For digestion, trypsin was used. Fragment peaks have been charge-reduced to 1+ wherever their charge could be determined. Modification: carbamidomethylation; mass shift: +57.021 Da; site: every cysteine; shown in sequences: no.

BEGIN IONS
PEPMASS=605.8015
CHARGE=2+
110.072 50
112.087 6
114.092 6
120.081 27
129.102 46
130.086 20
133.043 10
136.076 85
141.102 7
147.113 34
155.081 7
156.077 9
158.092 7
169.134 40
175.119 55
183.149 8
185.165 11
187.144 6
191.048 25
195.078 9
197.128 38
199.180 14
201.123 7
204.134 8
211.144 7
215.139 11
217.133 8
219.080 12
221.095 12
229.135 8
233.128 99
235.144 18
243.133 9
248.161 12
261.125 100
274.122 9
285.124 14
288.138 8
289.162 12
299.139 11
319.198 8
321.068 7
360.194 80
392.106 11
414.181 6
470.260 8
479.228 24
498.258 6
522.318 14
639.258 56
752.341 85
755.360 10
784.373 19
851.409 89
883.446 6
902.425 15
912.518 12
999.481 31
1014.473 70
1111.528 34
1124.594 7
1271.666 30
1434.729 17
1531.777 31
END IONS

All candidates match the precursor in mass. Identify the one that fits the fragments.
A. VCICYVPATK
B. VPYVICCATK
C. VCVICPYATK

The answer is B, VPYVICCATK. The matched b and y ions number 4 for A, 11 for B and 4 for C.

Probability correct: 99%
Explained peaks: 147.113 y1; 248.161 y2; 319.198 y3; 479.228 y4; 639.258 y5; 752.341 y6; 851.409 y7; 1014.473 y8; 1111.528 y9; 197.128 b2; 360.194 b3; 129.102 y1-H2O; 130.086 y1-NH3; 169.134 a2; 233.128 internal PY-CO; 261.125 internal PY; 274.122 internal IC; 321.068 internal CC; 392.106 internal CCA; 133.043 C(cam) immonium; 136.076 Y immonium